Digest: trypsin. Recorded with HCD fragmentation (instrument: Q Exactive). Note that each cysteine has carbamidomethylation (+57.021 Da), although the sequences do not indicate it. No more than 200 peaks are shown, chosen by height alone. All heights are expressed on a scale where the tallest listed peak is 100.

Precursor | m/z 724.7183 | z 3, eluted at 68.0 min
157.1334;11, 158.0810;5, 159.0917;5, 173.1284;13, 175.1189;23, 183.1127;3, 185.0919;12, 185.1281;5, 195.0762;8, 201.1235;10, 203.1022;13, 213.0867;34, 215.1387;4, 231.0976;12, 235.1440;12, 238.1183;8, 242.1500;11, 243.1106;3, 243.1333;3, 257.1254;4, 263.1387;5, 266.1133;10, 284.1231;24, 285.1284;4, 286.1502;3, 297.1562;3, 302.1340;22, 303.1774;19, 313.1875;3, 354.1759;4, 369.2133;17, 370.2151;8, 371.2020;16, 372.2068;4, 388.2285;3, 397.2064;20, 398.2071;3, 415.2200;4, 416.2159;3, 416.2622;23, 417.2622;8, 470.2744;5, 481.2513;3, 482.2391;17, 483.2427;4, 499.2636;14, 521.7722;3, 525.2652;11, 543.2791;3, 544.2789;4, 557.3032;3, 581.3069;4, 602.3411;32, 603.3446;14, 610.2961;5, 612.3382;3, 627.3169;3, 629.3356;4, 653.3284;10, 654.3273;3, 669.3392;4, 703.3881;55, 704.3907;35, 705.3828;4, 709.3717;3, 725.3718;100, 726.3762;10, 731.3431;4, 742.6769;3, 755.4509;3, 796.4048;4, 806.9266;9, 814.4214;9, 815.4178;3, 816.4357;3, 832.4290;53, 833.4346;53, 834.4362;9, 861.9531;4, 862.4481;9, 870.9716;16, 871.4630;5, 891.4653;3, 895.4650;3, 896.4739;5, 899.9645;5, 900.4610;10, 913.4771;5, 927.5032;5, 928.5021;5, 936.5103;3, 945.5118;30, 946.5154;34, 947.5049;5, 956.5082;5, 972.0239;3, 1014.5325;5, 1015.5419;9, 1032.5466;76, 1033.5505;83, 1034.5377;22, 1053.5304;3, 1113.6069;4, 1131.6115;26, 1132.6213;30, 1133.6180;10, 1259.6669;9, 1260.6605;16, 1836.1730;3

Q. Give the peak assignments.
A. [(157.1334, "int(AL-28)"), (159.0917, "Imm-W"), (173.1284, "int(SL-28)"), (175.1189, "y1"), (183.1127, "int(SL-18)"), (185.1281, "int(AL)"), (201.1235, "int(SL)"), (203.1022, "a2"), (213.0867, "b2-18"), (215.1387, "int(LE-28)"), (231.0976, "b2"), (242.1500, "int(LQ)"), (243.1333, "int(LE)"), (257.1254, "int(QQ)"), (284.1231, "b3-18"), (285.1284, "b3-18 13C"), (286.1502, "y2-17"), (302.1340, "b3"), (303.1774, "y2"), (313.1875, "int(ALQ)"), (371.2020, "int(QK[+114.0429])"), (372.2068, "int(QK[+114.0429]) 13C"), (397.2064, "b4-18"), (398.2071, "b4-18 13C"), (415.2200, "b4"), (416.2622, "y3"), (417.2622, "y3 13C"), (470.2744, "int(K[+114.0429]QV)"), (499.2636, "int(QQK[+114.0429])"), (525.2652, "b5-18"), (543.2791, "b5"), (557.3032, "y9-18(2+)"), (602.3411, "y4"), (603.3446, "y4 13C"), (627.3169, "int(QQK[+114.0429]Q)"), (653.3284, "b6-18"), (654.3273, "b6-18 13C"), (703.3881, "y5"), (704.3907, "y5 13C"), (806.9266, "y12-17(2+)"), (814.4214, "y6-18"), (815.4178, "y6-18 13C"), (832.4290, "y6"), (833.4346, "y6 13C"), (834.4362, "y6 13C2"), (895.4650, "b7-18"), (913.4771, "b7"), (927.5032, "y7-18"), (928.5021, "y7-18 13C"), (945.5118, "y7"), (946.5154, "y7 13C"), (1014.5325, "y8-18"), (1032.5466, "y8"), (1033.5505, "y8 13C"), (1113.6069, "y9-18"), (1131.6115, "y9"), (1132.6213, "y9 13C"), (1133.6180, "y9 13C2"), (1259.6669, "y10")]

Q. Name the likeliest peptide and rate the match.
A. ETALQQK[+114.0429]QVSLETWLQR (99%)